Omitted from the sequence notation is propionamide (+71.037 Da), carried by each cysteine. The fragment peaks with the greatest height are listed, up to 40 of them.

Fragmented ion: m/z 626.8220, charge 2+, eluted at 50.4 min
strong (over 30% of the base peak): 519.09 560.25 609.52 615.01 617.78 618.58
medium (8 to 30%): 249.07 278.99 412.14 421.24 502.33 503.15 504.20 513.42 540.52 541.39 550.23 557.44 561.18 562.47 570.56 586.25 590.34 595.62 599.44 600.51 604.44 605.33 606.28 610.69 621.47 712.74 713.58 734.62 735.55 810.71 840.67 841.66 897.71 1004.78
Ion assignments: 421.24 = y3, 502.33 = b4-NH3, 513.42 = y8++, 519.09 = b4, 550.23 = y4, 570.56 = y9++, 617.78 = prec-H2O++, 621.47 = y5, 734.62 = y6
Best hit: INQYIAEM[Oxidation]VR (0.99)
Modifications: oxidation on M8
Elemental formula: C54H89N15O17S
Calculated mass: 1251.6282 Da
Backbone bonds with an ion: 6 of 9
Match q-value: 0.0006
Protein match: V-type proton ATPase subunit F (ATP6V1F, Q16864)
Residues: 66-75
Measured neutral mass: 1251.629 Da
Stretches of unproven order: Q3-Y4, M8-R10

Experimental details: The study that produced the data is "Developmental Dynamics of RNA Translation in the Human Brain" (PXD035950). The material is from Homo sapiens. Conditions of this sample: material: neurons. Protease: trypsin. Spectra were acquired by CID fragmentation; the instrument was LTQ Orbitrap Velos. Fragment masses are of low resolution, good to about 0.5 m/z.